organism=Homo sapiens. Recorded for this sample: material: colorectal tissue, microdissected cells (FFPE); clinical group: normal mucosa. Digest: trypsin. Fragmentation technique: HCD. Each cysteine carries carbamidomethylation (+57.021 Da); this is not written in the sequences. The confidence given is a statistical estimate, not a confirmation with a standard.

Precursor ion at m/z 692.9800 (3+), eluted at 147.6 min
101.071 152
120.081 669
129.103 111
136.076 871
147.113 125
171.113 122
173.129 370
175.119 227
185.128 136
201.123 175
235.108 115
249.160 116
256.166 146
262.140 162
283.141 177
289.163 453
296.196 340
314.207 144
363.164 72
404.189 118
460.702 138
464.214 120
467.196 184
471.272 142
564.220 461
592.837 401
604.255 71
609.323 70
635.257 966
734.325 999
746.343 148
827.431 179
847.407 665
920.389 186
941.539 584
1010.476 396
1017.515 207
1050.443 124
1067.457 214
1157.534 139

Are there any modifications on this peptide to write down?
Yes, this peptide carries carbamylation on the N-terminus.

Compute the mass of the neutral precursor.
The calculation (m/z − 1.00728) × 3 returns 2075.918 Da.

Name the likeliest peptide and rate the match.
(carb)-YAQTPANMFYIVACDNR
ID confidence: 99%
Other candidates: none close

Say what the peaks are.
101.071 = Imm-Q, 120.081 = Imm-F, 136.076 = Imm-Y, 171.113 = internal VA, 175.119 = y1, 283.141 = internal PAN, 289.163 = y2, 404.189 = y3, 564.220 = y4, 635.257 = y5, 734.325 = y6, 847.407 = y7, 920.389 = b8, 1010.476 = y8, 1050.443 = b9-NH3, 1067.457 = b9, 1157.534 = y9

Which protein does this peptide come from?
Non-secretory ribonuclease (RNASE2, P10153), residues 125 to 141.

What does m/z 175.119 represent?
Ion y1 is the peak at m/z 175.119: the last residue (R), charge 1+.

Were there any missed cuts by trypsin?
No missed sites.